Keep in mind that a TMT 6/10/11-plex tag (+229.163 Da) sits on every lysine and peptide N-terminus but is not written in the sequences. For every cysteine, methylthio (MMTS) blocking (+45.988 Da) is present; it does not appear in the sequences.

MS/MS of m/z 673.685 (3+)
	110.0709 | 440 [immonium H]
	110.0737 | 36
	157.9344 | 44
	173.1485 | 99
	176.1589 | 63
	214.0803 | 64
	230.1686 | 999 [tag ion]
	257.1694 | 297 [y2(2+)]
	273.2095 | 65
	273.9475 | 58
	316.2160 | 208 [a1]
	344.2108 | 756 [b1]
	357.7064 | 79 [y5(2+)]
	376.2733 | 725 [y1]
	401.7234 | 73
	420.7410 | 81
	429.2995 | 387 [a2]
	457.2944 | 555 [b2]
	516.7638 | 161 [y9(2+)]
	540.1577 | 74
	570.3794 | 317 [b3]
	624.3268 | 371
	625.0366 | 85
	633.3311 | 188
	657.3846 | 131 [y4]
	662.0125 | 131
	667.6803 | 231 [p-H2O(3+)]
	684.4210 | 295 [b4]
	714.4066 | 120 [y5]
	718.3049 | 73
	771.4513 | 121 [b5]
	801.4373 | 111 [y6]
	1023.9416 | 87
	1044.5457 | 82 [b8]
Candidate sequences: {"NIINSSEGSSSGSGHK": "99%"}
PTMs: only the fixed ones; Formula: C77[13C]8H141N23[15N]2O31; Monoisotopic mass: 2018.0434 Da; Matched intensity: 79%; Bond coverage: 12 of 15; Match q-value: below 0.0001; Observed mass: 2018.033 Da; Order not fixed by the main ion series: S6-E7, S13-G14

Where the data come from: Species in the dataset: Mus musculus and Rattus norvegicus. The proteins underwent trypsin digestion. Tandem mass spectra were obtained on Q Exactive HF.